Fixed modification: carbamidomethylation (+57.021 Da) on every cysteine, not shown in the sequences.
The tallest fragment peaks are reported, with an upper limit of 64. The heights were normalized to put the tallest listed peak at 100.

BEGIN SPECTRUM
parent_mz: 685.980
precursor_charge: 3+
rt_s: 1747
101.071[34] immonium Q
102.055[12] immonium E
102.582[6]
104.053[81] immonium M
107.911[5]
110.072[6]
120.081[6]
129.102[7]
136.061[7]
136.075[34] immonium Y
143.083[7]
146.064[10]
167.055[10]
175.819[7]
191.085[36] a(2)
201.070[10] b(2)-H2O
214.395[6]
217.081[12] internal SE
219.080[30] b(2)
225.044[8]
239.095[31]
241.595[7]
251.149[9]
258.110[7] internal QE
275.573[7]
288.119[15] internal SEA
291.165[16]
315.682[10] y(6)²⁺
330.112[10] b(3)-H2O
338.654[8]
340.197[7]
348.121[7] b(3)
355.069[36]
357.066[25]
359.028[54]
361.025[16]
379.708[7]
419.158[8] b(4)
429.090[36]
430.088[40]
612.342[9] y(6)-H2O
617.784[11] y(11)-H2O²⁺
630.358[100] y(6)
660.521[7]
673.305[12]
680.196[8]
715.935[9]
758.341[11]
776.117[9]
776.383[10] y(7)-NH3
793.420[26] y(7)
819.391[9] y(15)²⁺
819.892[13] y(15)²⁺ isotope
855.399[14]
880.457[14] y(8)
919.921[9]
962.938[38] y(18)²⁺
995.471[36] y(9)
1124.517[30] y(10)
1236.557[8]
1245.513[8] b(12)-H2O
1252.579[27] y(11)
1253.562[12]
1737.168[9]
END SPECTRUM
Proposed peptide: MSEASGIQQEDSYPKGSKN 0.99
PTMs: none | Theoretical neutral mass: 2054.9215 Da | Explained intensity: 56% | Protein: Centrosomal protein CEP57L1 (CEP57L1, Q8IYX8) | Organism: Homo sapiens | Observed mass: 2054.918 Da | Order not shown by the fragments: S5-Q8, P14-N19

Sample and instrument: organism=Homo sapiens. Sample details: strain: Jurkat; extract: K-GG peptide immunoprecipitation; method: SILAC triple labelling (light/medium/heavy), basic reversed-phase fractionation; fraction: basic reversed-phase fraction 8. Method used for fragmentation: HCD.